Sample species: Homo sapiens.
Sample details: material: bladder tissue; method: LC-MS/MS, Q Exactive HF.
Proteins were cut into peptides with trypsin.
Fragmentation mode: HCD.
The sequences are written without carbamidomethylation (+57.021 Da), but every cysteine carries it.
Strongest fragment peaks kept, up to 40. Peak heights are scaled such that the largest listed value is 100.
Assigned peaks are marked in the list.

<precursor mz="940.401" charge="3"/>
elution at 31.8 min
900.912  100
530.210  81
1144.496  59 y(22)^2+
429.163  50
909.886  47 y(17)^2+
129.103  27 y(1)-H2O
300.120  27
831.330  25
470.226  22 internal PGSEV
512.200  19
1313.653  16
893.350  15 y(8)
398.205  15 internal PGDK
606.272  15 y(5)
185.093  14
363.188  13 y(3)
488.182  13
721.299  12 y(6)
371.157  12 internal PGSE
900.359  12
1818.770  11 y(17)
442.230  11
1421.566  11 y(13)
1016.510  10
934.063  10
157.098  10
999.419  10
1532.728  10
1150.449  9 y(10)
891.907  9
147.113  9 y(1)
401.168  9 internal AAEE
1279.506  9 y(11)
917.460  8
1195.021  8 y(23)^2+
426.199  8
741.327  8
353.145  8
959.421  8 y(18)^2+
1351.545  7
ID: (+42.01)-SGDETPGSEVPGDKAAEEQGDDQDSEK - highly likely
Mods: acetylation on the N-terminus
Calculated monoisotopic mass: 2818.1537 Da
Taxon: Homo sapiens
Measured neutral mass: 2818.181 Da
Order taken from the database: S1-E4, P6-E9, P11-K14, E18-Q19, G20-D21, Q23-D24, S25-E26